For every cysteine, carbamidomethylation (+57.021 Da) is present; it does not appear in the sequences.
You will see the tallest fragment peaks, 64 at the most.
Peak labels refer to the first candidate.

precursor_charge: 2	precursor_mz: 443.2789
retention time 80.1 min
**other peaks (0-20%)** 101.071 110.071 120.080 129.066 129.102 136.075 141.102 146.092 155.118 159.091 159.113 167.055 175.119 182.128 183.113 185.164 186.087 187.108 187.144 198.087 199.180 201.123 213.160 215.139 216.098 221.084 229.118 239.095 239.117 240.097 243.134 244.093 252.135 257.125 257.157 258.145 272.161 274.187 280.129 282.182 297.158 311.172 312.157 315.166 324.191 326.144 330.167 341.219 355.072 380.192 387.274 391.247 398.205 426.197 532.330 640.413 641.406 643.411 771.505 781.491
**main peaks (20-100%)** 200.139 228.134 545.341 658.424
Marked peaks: 175.119: y1, 274.187: y2, 387.274: y3, 545.341: y5, 658.424: y6, 771.505: y7, 228.134: b2, 341.219: b3, 257.157: y2-NH3, 640.413: y6-H2O, 324.191: b3-NH3, 200.139: a2, 185.164: internal LV-CO, 187.144: internal LT-CO, 213.160: internal LV, 215.139: internal LT, 272.161: internal LTG
Candidate: NLLTGLVR (0.99)
Calculated monoisotopic mass: 884.5444 Da
Precursor mass error: -1.2 ppm
Bond coverage: 6 of 7
Protein match: Large ribosomal subunit protein bL17m (MRPL17, Q9NRX2)
Position in protein: 31-38
Measured neutral mass: 884.543 Da

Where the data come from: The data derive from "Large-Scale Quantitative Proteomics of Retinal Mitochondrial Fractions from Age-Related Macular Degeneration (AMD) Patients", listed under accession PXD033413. The sample originates from Homo sapiens. Proteins were subjected to digestion with trypsin. Tandem mass spectra were obtained on Orbitrap Fusion Lumos.